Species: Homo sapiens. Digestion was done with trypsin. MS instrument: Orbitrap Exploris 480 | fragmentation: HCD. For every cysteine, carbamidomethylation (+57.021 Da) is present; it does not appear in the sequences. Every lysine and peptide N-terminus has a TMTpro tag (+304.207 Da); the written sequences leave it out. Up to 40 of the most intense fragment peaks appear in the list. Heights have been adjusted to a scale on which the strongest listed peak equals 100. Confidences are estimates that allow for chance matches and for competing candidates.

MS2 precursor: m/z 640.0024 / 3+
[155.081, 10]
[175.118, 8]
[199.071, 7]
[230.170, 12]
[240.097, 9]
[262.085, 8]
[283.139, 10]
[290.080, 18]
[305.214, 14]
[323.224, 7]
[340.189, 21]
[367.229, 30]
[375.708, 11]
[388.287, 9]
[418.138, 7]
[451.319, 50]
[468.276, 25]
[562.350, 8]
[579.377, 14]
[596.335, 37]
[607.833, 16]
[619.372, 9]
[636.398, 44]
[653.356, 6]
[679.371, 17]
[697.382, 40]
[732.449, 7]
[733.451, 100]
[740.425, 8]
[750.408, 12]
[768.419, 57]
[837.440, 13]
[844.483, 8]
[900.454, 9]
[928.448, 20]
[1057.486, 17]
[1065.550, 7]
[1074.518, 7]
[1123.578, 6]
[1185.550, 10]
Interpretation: YQTACEQPGQK (near certain)
PTMs: only the fixed ones; Precursor error: -3.0 ppm; Bonds covered: 10 of 10; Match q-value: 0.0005
Annotation:
733.451 → y4
768.419 → b4
451.319 → y1
636.398 → y3
697.382 → b3
596.335 → b2
367.229 → y4²⁺
468.276 → b1
928.448 → b5
290.080 → internal CE
1057.486 → b6
679.371 → b3-H2O
305.214 → tag ion
579.377 → y2
750.408 → b4-H2O
1185.550 → b7
283.139 → internal QPG
155.081 → internal PG
900.454 → a5
619.372 → y3-NH3
740.425 → a4
262.085 → internal CE-CO
562.350 → y2-NH3
844.483 → y5-NH3
418.138 → internal CEQ